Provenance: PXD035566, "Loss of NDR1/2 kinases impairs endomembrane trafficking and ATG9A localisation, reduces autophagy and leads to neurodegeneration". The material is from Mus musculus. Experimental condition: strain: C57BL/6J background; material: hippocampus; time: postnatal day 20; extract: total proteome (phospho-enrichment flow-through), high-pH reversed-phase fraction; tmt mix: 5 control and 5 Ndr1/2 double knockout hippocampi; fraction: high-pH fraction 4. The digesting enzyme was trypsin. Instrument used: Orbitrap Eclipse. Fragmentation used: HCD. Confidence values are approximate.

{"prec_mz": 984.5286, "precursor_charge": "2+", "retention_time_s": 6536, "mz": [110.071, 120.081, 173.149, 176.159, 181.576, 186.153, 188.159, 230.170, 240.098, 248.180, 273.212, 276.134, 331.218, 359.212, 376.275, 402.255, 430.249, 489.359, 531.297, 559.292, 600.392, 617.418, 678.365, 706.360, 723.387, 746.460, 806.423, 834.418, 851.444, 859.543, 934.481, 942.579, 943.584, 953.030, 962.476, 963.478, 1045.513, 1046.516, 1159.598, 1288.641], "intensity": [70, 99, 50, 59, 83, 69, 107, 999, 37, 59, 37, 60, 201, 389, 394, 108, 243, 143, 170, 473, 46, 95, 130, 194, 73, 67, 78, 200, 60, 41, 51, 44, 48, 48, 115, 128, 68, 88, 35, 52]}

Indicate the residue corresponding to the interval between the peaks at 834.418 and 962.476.
A residue mass of 128.059, that of glutamine (Q), matches the observed gap of 128.058.

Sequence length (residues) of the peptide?
12 residues.

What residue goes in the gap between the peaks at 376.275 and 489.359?
Between the peaks lies a gap of 113.084, matching leucine or isoleucine (L/I), for which the residue mass is 113.084.

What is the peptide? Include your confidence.
1) (+229.16)-EAEFQQM(+15.99)LEQLK(+229.16) (secure, 99%)

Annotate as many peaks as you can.
230.17 -> intact tag, 559.29 -> b3, 376.28 -> y1, 359.21 -> b1, 430.25 -> b2, 331.22 -> a1, 834.42 -> b5, 706.36 -> b4, 531.30 -> a3, 489.36 -> y2, 678.37 -> a4, 963.48 -> b6 13C, 962.48 -> b6, 402.26 -> a2, 120.08 -> imm F, 617.42 -> y3, 1046.52 -> b7-CH4SO 13C, 806.42 -> a5, 1045.51 -> b7-CH4SO, 746.46 -> y4, 276.13 -> int. FQ, 934.48 -> a6, 943.58 -> y6-CH4SO 13C, 600.39 -> y3-NH3, 942.58 -> y6-CH4SO, 859.54 -> y5

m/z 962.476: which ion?
Peak at m/z 962.476, assigned b6: the first 6 residues (EAEFQQ), charge 1+.

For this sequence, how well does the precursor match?
Calculation gives m/z 984.5293, hence an error of -0.7 ppm.

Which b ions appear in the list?
b1, b2, b3, b4, b5 and b6.